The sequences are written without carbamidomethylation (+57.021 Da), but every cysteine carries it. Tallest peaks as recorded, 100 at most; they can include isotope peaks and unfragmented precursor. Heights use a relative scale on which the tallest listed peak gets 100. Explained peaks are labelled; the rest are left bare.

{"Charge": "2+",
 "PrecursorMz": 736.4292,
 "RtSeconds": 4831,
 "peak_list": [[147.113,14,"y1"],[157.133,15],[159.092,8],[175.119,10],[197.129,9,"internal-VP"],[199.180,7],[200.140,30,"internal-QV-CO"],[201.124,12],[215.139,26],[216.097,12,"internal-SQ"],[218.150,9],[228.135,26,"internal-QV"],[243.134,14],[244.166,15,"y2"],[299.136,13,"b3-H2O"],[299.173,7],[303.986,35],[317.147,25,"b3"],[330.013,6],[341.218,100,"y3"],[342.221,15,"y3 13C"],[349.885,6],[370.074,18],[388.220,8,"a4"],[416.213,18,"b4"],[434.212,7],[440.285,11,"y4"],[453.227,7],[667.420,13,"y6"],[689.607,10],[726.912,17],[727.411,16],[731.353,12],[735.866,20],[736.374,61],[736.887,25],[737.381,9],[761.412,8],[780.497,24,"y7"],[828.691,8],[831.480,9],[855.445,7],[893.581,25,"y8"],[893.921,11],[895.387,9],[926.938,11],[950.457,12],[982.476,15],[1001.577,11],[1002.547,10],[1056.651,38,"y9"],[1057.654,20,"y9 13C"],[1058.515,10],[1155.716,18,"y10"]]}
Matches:
#1 TSQVYLIVQVPPK (prob. 0.99)
Theoretical neutral mass: 1470.8446 Da; Mass error: -0.5 ppm; Share of listed intensity explained: 47%; Backbone bonds with an ion: 9 of 12; Source protein: Limbic system associated membrane protein (LSAMP, A0A3Q1MYV4); Organism: Bos taurus; Measured neutral mass: 1470.844 Da; Stretches of unproven order: T1-Q3, V8-Q9

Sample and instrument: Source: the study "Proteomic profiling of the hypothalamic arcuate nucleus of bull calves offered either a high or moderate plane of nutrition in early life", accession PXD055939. The sample was sourced from Bos taurus. Sample details: material: hypothalamic arcuate nucleus. Proteolysis: trypsin. How were the spectra acquired? On Q Exactive HF, using HCD.